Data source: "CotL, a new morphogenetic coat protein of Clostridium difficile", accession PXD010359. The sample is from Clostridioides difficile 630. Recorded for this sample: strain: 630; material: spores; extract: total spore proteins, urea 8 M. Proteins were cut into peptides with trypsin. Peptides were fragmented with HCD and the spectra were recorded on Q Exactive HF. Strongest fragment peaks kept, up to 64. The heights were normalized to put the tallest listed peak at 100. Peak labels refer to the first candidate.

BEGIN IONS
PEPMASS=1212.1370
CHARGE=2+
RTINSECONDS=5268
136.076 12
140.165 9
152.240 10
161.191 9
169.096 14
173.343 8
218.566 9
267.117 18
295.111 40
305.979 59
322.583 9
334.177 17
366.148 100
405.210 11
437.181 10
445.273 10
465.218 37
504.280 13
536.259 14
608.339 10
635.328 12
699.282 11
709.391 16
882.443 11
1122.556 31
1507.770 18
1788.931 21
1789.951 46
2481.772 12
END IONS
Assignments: 445.273 is y4; 608.339 is y5 +Y; 709.391 is y6 +T; 1507.770 is y14; 1788.931 is y17 +PAI; 295.111 is b2 +MY; 366.148 is b3 +A; 465.218 is b4 +V; 635.328 is b6 +VA; 267.117 is a2; 169.096 is AP internal; 334.177 is YAV internal; 136.076 is immonium Y
Candidate peptides:
1) MYAVVAPAITGQVEANVTYGQIK, probability 0.90
Mods: none
Elemental formula: C109H175N27O33S
Calculated monoisotopic mass: 2422.2566 Da
Mass error: +1.2 ppm
Backbone bonds with an ion: 8 of 22
Protein match: Iron-dependent hydrogenase (CD630_08930, Q18A87)
Organism: Clostridioides difficile
Order not shown by the fragments: M1-Y2, V5-A6, P7-I9, T10-V17, G20-K23